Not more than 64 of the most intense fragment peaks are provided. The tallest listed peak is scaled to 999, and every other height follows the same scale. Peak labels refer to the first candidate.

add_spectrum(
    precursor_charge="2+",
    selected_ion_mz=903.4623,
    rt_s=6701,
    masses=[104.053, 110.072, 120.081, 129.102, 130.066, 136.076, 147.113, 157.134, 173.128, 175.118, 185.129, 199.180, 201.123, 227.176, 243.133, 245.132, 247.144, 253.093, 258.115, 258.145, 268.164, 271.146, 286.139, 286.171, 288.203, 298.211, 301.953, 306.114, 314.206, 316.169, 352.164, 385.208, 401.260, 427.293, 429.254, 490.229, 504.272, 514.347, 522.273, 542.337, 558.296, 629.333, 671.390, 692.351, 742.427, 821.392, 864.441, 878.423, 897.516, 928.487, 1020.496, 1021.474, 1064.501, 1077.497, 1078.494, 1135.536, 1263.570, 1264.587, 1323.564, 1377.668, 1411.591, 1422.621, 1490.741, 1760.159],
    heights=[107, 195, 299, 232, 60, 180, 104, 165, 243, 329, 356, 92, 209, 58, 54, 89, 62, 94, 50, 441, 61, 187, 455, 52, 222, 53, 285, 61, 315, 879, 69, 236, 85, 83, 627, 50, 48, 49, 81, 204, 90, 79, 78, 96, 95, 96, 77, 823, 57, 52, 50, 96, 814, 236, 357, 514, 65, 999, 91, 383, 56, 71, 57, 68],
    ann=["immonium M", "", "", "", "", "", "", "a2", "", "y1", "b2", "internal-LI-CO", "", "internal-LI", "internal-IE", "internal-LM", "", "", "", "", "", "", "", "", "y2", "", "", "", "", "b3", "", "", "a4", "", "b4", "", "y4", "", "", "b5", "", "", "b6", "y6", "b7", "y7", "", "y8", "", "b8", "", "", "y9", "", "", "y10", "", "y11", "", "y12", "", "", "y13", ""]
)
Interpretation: ALMLIEAWGESTSELR 0.99
Molecular formula: C79H128N20O26S
Theoretical neutral mass: 1804.9029 Da
Precursor error: +3.9 ppm
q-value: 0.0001
Observed mass: 1804.910 Da
Order not fixed by the main ion series: A1-L2, S11-T12, S13-E14

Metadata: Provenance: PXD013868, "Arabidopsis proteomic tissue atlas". Organism: Arabidopsis thaliana. Atlas of the proteome and phosphoproteome of 30 tissues of Arabidopsis thaliana Col-0, with protein complex profiling by size-exclusion chromatography in leaf, flower and root, and a seed protein chase experiment with cycloheximide or MG132 over 8 to 24 h. Each sample was deeply fractionated offline, so runs are fractions of samples. Conditions of this sample: strain: Columbia-0; genotype: wild type. The peptides come from proteins digested with trypsin. Note that the data were acquired on Q Exactive HF with HCD fragmentation.